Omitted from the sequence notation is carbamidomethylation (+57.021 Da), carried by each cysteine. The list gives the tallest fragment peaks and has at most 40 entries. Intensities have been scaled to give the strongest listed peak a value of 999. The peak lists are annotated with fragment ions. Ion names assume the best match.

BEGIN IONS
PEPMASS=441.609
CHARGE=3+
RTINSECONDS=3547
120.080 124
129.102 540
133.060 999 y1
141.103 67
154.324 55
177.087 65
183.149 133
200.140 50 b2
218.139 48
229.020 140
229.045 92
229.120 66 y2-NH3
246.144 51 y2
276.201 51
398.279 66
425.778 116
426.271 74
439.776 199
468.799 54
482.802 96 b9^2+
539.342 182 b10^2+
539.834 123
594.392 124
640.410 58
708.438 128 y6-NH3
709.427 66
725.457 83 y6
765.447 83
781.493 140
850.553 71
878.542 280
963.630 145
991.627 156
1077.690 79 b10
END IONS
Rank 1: KAPLSTPRLLIN (0.90)
Modified residues: none; Elemental formula: C60H107N17O16; Explained intensity: 36%; Bonds covered: 5 of 11; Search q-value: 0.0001; Protein: NAD-dependent protein deacetylase sirtuin-2 (SIRT2, Q8IXJ6); Taxon: Homo sapiens; Stretches of unproven order: K1-A2, P3-T6, P7-L9

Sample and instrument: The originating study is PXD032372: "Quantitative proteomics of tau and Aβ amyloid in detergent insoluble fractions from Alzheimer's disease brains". The sample material stems from Homo sapiens. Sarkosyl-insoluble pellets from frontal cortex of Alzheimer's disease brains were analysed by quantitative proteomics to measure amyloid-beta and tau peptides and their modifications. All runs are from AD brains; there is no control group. The sample: material: frontal cortex; clinical group: Alzheimer's disease. Protease used: Lys-N. Fragmentation: HCD; instrument: Orbitrap Eclipse.